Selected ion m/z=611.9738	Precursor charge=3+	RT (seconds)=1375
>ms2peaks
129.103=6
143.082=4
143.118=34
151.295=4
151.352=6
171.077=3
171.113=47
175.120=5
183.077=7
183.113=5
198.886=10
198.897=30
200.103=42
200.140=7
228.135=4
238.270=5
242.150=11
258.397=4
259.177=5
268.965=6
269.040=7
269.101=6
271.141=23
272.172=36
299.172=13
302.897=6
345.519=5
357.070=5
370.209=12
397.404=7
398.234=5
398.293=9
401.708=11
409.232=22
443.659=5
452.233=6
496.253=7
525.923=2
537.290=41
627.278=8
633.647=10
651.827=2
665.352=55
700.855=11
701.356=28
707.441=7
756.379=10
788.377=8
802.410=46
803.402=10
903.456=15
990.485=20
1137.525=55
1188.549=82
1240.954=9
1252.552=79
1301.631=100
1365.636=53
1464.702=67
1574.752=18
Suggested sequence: VAAQVIDM[Oxidation]STHQGAHPR (prob. 99%)
Modifications: oxidation on M8
Formula: C76H124N26O25S
Theoretical neutral mass: 1832.8952 Da
Precursor mass error: +2.4 ppm
Share of listed intensity explained: 79%
Cleavages seen: 14 of 16
From protein: glutamate formimidoyltransferase (ftcD, A0A0B7GVZ6)
Position in protein: 67-83
Observed mass: 1832.900 Da
Order taken from the database: V1-A2, G13-A14
Peak assignments: 175.120 = y_1, 272.172 = y_2, 409.232 = y_3, 537.290 = y_5, 665.352 = y_6, 802.410 = y_7, 401.708 = y_7++, 903.456 = y_8, 452.233 = y_8++, 990.485 = y_9, 1137.525 = y_10, 1252.552 = y_11, 1365.636 = y_12, 1464.702 = y_13, 171.113 = b_2, 242.150 = b_3, 370.209 = b_4, 1188.549 = y_11-CH4SO, 1301.631 = y_12-CH4SO, 1574.752 = y_14-H2O, 788.377 = y_14-NH3++, 143.118 = a_2, 143.082 = internal-AA, 200.103 = internal-AQ, 200.140 = internal-QV-CO, 228.135 = internal-QV, 271.141 = internal-AAQ, 299.172 = internal-AQV

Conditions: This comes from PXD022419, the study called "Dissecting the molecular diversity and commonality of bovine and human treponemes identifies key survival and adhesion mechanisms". The digest was prepared with trypsin. Spectrometer: Q Exactive.